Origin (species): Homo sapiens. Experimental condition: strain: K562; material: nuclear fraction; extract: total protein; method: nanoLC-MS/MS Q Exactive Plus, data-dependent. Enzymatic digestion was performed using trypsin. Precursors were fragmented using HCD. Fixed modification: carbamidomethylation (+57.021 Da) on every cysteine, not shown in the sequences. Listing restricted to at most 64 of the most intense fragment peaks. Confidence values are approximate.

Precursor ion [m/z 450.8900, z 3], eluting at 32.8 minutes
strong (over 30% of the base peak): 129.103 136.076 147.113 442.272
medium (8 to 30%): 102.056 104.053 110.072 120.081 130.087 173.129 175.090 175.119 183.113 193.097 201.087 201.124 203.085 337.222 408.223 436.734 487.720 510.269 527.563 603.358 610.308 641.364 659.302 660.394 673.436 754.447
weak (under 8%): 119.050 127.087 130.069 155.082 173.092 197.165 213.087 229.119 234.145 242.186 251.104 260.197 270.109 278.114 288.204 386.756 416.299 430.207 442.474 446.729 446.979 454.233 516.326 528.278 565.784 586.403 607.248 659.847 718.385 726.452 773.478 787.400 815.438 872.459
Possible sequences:
1. MAEFGPDSGGRVK, probable, 90%
Elemental formula: C57H91N17O19S; Calculated mass: 1349.6398 Da; Share of listed intensity explained: 40%; Cleavages seen: 9 of 12; Protein's organism: Homo sapiens; Stretches of unproven order: G9-V12
Peak labels: 102.056 is immonium E; 104.053 is immonium M; 120.081 is immonium F; 129.103 is y1-H2O; 130.087 is y1-NH3; 147.113 is y1; 175.090 is a2; 203.085 is b2; 270.109 is internal GPD; 408.223 is y8++; 436.734 is y9++; 510.269 is y10++; 516.326 is y5; 565.784 is y11-H2O++; 603.358 is y6; 610.308 is y12++; 718.385 is y7; 815.438 is y8; 872.459 is y9